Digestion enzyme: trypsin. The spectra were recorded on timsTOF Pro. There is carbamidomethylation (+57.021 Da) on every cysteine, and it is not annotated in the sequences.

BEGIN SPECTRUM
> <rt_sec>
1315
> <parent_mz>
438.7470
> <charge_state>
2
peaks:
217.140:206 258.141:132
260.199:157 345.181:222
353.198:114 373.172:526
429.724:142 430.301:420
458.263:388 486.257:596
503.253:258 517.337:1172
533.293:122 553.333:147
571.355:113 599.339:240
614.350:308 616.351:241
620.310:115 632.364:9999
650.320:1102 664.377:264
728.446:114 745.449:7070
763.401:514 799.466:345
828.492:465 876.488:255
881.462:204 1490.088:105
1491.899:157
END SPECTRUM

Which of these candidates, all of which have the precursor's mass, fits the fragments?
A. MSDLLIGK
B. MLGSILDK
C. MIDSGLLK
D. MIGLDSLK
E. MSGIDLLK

C, MIDSGLLK.

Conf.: 99%
Annotation:
- a2, 217.140
- y2, 260.199
- internal-IDSG, 373.172
- y4, 430.301
- y5, 517.337
- y6-18, 614.350
- y6, 632.364
- y7, 745.449
- precursor, 876.488